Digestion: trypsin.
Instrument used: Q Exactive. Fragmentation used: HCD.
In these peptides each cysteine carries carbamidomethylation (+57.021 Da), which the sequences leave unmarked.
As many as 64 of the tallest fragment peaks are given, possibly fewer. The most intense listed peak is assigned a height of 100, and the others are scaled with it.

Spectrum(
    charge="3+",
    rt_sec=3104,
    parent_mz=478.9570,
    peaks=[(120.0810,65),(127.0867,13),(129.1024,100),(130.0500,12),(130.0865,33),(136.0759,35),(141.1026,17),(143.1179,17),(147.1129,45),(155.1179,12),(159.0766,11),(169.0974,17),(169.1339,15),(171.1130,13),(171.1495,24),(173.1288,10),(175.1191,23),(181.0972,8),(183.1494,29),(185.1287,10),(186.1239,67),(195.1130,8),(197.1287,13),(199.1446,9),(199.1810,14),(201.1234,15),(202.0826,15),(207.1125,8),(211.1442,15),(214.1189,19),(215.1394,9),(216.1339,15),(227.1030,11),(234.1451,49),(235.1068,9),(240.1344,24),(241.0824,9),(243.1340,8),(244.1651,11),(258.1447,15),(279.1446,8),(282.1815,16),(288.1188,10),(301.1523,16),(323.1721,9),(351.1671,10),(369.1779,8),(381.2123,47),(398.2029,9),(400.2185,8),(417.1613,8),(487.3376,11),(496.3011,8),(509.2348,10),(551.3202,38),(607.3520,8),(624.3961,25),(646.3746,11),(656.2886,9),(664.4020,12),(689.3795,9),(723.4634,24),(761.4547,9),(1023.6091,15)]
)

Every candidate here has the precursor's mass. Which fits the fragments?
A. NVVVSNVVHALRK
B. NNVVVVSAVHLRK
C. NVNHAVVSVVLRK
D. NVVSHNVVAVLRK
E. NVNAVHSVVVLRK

A, i.e. NVVVSNVVHALRK. Matched b and y fragment ions: 6 for A, 2 for B, 2 for C, 3 for D and 2 for E.

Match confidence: 99%
Peak annotations: 129.1024 y1-H2O, 130.0865 y1-NH3, 147.1129 y1, 186.1239 a2, 214.1189 b2, 301.1523 int VSN, 400.2185 int VVSN, 487.3376 y4, 624.3961 y5, 723.4634 y6, 1023.6091 y9